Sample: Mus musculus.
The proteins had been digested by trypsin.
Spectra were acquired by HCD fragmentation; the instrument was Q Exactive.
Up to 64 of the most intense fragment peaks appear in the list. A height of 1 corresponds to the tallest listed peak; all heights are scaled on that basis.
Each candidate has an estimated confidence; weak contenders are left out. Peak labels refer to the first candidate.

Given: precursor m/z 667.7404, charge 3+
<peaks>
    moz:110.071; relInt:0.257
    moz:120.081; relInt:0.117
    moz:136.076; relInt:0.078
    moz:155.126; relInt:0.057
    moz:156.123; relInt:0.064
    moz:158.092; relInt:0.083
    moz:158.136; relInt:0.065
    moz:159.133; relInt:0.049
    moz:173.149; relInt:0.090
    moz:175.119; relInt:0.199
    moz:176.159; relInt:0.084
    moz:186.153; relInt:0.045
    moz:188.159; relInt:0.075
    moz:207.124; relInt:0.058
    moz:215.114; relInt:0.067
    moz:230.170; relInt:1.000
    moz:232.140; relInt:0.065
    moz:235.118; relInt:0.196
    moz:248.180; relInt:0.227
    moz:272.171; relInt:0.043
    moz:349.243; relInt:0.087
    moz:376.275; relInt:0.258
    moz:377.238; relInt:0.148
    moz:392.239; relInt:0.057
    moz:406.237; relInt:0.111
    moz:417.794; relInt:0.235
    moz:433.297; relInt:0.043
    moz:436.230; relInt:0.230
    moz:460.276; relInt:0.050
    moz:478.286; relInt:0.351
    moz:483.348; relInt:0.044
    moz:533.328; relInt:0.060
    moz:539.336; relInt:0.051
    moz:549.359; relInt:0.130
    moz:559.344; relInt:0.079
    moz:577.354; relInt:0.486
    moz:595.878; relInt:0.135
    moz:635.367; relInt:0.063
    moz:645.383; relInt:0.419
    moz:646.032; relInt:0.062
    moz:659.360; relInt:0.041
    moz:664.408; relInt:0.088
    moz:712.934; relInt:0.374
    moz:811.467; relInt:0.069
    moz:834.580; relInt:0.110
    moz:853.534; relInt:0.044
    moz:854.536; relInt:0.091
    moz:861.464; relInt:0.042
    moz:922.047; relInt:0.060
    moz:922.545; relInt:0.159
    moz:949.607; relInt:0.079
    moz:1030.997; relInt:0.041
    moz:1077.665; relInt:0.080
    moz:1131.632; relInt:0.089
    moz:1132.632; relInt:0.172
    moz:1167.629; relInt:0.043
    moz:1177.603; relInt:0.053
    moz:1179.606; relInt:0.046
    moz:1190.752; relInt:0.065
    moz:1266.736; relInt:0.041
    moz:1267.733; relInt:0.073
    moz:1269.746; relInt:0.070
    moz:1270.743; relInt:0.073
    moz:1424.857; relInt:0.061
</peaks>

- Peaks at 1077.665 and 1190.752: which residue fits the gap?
  The peaks are 113.087 apart, matching leucine or isoleucine (L/I) with residue mass 113.084.

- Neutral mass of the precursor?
  M = (m/z − 1.00728) × 3 = 2000.199 Da.

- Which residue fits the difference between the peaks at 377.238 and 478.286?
  gap=101.048; residue=threonine (T); residue mass=101.048

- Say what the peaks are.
  376.275 y1, 834.580 y3, 417.794 y3++, 949.607 y4, 1077.665 y5, 539.336 y5++, 1190.752 y6, 595.878 y6++, 664.408 y7++, 1424.857 y8, 712.934 y8++, 377.238 b1, 478.286 b2, 577.354 b3, 811.467 b5, 406.237 b5++, 1167.629 b8, 460.276 b2-H2O, 559.344 b3-H2O, 349.243 a1, 549.359 a3, 207.124 int. PH-CO, 235.118 int. PH, 110.071 immonium H, 120.081 immonium F, 230.170 intact tag

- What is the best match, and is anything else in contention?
  [+229.1629]-FTVPHLQDTK[+229.1629]K[+229.1629], secure

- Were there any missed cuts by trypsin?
  The sequence shows 1: after K10.

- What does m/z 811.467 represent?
  The signal at m/z 811.467 is annotated b5: the first 5 residues (FTVPH), charge 1+.

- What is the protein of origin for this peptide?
  Integrin alpha-5 (Itga5, P11688), residues 752 to 762.

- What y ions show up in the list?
  y1, y3, y4, y5, y6, y7 and y8.